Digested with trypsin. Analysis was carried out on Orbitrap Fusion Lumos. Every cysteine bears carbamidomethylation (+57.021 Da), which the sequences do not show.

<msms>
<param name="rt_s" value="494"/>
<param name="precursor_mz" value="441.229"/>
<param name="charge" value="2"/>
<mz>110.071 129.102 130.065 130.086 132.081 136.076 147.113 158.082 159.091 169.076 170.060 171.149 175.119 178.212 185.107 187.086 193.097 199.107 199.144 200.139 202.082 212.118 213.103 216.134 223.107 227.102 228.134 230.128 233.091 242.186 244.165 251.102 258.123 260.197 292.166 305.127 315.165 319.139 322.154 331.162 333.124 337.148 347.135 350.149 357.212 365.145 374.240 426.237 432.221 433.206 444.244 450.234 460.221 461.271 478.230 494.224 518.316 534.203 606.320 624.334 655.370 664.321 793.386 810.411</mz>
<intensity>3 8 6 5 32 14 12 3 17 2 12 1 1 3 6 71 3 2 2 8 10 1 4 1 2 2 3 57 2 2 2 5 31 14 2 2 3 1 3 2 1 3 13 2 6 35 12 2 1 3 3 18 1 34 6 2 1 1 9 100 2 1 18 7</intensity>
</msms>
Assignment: AWYSNIK - 99%
PTMs: none
Monoisotopic mass: 880.4443 Da
Matched intensity: 69%
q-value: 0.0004
Observed mass: 880.443 Da
Order not shown by the fragments: none
Peak identities:
129.102 y1-H2O
130.086 y1-NH3
136.076 immonium Y
147.113 y1
159.091 immonium W
200.139 int(NI-CO)
202.082 int(SN)
223.107 int(YS-CO)
228.134 int(NI)
230.128 a2
233.091 int(YS-H2O)
242.186 y2-H2O
251.102 int(YS)
258.123 b2
260.197 y2
315.165 int(SNI)
322.154 int(WY-CO)
347.135 int(YSN-H2O)
350.149 int(WY)
357.212 y3-NH3
365.145 int(YSN)
374.240 y3
432.221 precursor-H2O²⁺
444.244 y4-NH3
461.271 y4
478.230 int(YSNI)
606.320 y5-H2O
624.334 y5
793.386 y6-NH3
810.411 y6